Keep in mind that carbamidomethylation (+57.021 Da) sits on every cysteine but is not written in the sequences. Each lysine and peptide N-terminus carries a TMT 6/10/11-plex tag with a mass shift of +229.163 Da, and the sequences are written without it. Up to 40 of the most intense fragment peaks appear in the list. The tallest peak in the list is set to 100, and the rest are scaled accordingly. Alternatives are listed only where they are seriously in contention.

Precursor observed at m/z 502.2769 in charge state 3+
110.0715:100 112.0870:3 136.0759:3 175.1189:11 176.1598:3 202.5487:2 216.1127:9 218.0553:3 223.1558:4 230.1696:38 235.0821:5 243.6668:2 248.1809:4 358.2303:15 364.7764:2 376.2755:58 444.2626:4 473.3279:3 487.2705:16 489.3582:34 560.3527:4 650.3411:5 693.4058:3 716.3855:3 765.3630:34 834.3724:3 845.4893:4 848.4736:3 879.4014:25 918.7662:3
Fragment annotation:
376.2755  y1
489.3582  y2
358.2303  b1
487.2705  b2
650.3411  b3
765.3630  b4
879.4014  b5
110.0715  immonium H
136.0759  immonium Y
230.1696  whole tag
Putative peptide: QEYDNHIK
Confidence: 0.99
Molecular formula: C61[13C]8H107N15[15N]2O20 | Precursor mass error: +0.1 ppm | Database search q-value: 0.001 | Species: Homo sapiens | Measured neutral mass: 1503.809 Da | Specificity: one end was not made by the enzyme

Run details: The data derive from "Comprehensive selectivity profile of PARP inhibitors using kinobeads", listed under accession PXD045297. This one is from Homo sapiens. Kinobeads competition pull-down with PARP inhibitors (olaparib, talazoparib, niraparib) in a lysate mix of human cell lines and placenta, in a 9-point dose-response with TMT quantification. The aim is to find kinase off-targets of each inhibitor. Recorded for this sample: material: lysate mix of HEK293, K-562, HepG2 cells and placenta; method: kinobeads pull-down, TMT labelled. Digested with trypsin.